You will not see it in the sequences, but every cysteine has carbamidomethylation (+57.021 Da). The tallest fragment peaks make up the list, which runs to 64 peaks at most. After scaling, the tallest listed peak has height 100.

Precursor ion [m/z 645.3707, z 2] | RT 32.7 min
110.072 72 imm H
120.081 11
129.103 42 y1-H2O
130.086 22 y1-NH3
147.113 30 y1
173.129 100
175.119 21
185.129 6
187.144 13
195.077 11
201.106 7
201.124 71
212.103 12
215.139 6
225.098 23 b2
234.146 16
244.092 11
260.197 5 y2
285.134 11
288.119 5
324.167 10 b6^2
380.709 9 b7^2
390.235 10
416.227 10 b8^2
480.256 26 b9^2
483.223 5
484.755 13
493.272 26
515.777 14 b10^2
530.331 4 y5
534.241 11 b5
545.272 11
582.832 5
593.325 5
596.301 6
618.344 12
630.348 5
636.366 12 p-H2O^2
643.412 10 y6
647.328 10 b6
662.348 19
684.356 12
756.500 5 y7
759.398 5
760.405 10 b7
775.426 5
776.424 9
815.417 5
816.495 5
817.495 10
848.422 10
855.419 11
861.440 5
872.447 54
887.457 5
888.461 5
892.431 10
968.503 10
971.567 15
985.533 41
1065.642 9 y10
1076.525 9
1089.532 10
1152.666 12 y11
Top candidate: HSTAHLLAQAIK
Confidence in the match: 0.99
Modified residues: none; Elemental formula: C57H96N18O16; Matched intensity: 35%; Cleavages seen: 9 of 11; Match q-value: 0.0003; Protein: Threonine--tRNA ligase (thrS, A0AAP7TB47); Species: Bacillus amyloliquefaciens; Measured neutral mass: 1288.727 Da

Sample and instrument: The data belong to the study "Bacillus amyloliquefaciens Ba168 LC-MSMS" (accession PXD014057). The sample under study is from Bacillus amyloliquefaciens. The digest was prepared with trypsin. Spectra were acquired on Q Exactive.